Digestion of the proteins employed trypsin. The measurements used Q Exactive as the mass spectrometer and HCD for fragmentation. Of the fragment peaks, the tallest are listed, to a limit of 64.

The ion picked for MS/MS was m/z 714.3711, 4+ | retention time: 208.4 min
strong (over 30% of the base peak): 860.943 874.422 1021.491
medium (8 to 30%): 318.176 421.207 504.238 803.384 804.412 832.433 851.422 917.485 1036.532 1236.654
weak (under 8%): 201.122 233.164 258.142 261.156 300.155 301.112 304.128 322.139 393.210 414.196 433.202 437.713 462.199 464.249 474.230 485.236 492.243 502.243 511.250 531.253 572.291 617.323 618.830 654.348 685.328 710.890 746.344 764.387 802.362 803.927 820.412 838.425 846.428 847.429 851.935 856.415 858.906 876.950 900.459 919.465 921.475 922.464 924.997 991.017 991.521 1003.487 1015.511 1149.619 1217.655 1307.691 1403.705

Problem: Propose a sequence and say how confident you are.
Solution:
- KAVSADSSGAFIGGGELASLK(cam)SFIADGNK - probable, 90%

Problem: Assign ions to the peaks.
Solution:
- internal SL, 201.122
- internal AVS, 258.142
- y2, 261.156
- internal GEL, 300.155
- internal GGGE, 301.112
- y3, 318.176
- y4, 433.202
- b10 2+, 437.713
- b11-H2O 2+, 502.243
- y5, 504.238
- b11 2+, 511.250
- y6, 617.323
- y11 2+, 618.830
- y12 2+, 654.348
- y13 2+, 710.890
- y7, 764.387
- b9, 803.384
- y15 2+, 803.927
- y16 2+, 832.433
- b26 3+, 846.428
- y8, 851.422
- y17-H2O 2+, 851.935
- b10-H2O, 856.415
- y17 2+, 860.943
- b10, 874.422
- y18 2+, 917.485
- y19 2+, 991.017
- y19 2+ 13C, 991.521
- b11-H2O, 1003.487
- b11, 1021.491
- y9, 1036.532
- y10, 1149.619
- y11, 1236.654
- y12, 1307.691

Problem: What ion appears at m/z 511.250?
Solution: m/z 511.250 = b11 2+; the first 11 residues (KAVSADSSGAF), charge 2+.

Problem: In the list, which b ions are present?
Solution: b9, b10, b11 and b26.

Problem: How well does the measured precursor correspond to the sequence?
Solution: +1.6 ppm, based on a calculated m/z of 714.3700.